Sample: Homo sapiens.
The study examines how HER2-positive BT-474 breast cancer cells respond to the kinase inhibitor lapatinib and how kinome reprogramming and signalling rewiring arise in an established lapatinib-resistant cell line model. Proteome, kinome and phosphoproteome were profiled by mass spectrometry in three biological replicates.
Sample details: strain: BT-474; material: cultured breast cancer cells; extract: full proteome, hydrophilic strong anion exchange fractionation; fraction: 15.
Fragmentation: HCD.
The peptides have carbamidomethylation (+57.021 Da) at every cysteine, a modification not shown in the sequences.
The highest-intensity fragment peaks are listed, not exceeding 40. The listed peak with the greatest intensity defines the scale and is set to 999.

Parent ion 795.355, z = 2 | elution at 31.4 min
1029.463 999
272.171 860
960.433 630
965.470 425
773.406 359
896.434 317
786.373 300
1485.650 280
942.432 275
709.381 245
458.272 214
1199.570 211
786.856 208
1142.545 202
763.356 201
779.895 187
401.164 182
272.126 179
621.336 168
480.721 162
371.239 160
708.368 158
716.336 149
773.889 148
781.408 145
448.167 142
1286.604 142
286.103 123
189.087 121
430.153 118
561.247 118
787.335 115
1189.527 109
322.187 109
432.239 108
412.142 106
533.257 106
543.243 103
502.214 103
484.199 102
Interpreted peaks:
272.17: y2
371.24: y3
458.27: y4
621.34: y5
708.37: y6
942.43: y8
1029.46: y9
1142.55: y10
1199.57: y11
1286.60: y12
189.09: b2
448.17: b5
561.25: b6
965.47: y9-CH4SO
1485.65: y14-NH3
286.10: b3-H2O
430.15: b5-H2O
543.24: b6-H2O
533.26: a6
763.36: precursor-CH4SO^2
Proposed peptide: STDSGLSM[Oxidation]SSYSVPR - 0.99
Modified residues: oxidation on M8
Elemental formula: C64H104N18O27S
Monoisotopic mass: 1588.7039 Da
Source protein: Transcriptional coactivator YAP1 (YAP1, P46937)
Taxon: Homo sapiens
Neutral mass: 1588.695 Da